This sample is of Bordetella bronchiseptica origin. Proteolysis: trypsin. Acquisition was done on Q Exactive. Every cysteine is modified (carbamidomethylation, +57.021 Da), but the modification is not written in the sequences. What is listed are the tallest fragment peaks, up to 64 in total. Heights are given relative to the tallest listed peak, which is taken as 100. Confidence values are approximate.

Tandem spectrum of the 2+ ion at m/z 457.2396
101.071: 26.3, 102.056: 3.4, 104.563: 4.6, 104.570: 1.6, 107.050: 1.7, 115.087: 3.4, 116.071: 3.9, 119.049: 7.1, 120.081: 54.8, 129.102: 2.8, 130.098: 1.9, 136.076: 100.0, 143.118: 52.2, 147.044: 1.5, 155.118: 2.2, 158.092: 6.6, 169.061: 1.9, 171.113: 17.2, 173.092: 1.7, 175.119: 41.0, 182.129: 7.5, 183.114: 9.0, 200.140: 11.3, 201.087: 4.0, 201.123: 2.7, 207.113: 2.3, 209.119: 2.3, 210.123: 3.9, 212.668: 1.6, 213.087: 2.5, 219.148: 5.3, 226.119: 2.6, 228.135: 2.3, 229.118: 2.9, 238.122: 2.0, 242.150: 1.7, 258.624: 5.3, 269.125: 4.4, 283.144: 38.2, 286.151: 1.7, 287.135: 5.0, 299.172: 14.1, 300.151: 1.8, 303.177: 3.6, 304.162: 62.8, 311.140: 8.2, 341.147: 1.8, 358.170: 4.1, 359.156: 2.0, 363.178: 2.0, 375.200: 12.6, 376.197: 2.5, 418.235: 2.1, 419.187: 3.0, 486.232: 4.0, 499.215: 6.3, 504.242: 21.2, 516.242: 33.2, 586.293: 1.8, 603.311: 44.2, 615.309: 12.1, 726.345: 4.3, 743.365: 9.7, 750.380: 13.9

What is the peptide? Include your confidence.
  GIQVPDER (very high)

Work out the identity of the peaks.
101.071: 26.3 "immonium Q", 102.056: 3.4 "immonium E", 104.563: 4.6 "none", 104.570: 1.6 "none", 107.050: 1.7 "none", 115.087: 3.4 "none", 116.071: 3.9 "none", 119.049: 7.1 "none", 120.081: 54.8 "none", 129.102: 2.8 "none", 130.098: 1.9 "none", 136.076: 100.0 "none", 143.118: 52.2 "a2+", 147.044: 1.5 "none", 155.118: 2.2 "none", 158.092: 6.6 "y1-NH3+", 169.061: 1.9 "none", 171.113: 17.2 "b2+", 173.092: 1.7 "none", 175.119: 41.0 "y1+", 182.129: 7.5 "none", 183.114: 9.0 "none", 200.140: 11.3 "none", 201.087: 4.0 "none", 201.123: 2.7 "none", 207.113: 2.3 "none", 209.119: 2.3 "none", 210.123: 3.9 "none", 212.668: 1.6 "none", 213.087: 2.5 "none", 219.148: 5.3 "none", 226.119: 2.6 "none", 228.135: 2.3 "none", 229.118: 2.9 "none", 238.122: 2.0 "none", 242.150: 1.7 "none", 258.624: 5.3 "y4++", 269.125: 4.4 "none", 283.144: 38.2 "none", 286.151: 1.7 "y2-H2O+", 287.135: 5.0 "y2-NH3+", 299.172: 14.1 "b3+", 300.151: 1.8 "none", 303.177: 3.6 "none", 304.162: 62.8 "y2+", 311.140: 8.2 "none", 341.147: 1.8 "none", 358.170: 4.1 "none", 359.156: 2.0 "none", 363.178: 2.0 "y6-H2O++", 375.200: 12.6 "none", 376.197: 2.5 "none", 418.235: 2.1 "none", 419.187: 3.0 "y3+", 486.232: 4.0 "none", 499.215: 6.3 "y4-NH3+", 504.242: 21.2 "none", 516.242: 33.2 "y4+", 586.293: 1.8 "none", 603.311: 44.2 "none", 615.309: 12.1 "y5+", 726.345: 4.3 "y6-NH3+", 743.365: 9.7 "y6+", 750.380: 13.9 "none"
Likely interfering peptide: YFVEAER, 2+, precursor 457.22. Ions: b2+ 311.140, y3+ 375.200, y4+ 504.242, y5+ 603.311, y6+ 750.380